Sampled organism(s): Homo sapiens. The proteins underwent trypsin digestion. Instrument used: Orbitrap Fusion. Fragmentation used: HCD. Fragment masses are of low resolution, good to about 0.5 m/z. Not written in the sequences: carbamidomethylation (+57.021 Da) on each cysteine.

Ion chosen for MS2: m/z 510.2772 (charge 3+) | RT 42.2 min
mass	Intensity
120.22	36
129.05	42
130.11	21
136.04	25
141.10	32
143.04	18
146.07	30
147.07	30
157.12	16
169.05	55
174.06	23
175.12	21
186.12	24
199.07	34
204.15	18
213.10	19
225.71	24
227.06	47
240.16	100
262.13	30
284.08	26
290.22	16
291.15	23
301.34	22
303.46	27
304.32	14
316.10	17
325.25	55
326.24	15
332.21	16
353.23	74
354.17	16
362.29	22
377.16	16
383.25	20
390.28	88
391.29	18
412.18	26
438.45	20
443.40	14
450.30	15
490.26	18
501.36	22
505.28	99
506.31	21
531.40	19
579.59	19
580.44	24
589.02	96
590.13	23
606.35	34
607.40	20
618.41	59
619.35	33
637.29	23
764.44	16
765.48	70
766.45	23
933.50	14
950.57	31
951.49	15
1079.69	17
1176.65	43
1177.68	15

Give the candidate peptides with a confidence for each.
PAAIPEGQFIDSRK
Confidence: very strong, 99%

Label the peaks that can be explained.
imm. F (120.22), y(1)-H2O (129.05), a(2) (141.10), y(1) (147.07), b(2) (169.05), b(3) (240.16), a(4) (325.25), b(4) (353.23), b(4) 13C (354.17), y(3) (390.28), y(3) 13C (391.29), y(7)-H2O 2+ (438.45), b(5) (450.30), y(4) (505.28), y(4) 13C (506.31), y(9)-H2O 2+ (531.40), y(10) 2+ (589.02), y(5) (618.41), b(8) (764.44), y(6) (765.48), y(6) 13C (766.45), y(8)-NH3 (933.50), y(8) (950.57), y(8) 13C (951.49), y(9) (1079.69), y(10) (1176.65), y(10) 13C (1177.68)

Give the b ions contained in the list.
b2, b3, b4, b5 and b8.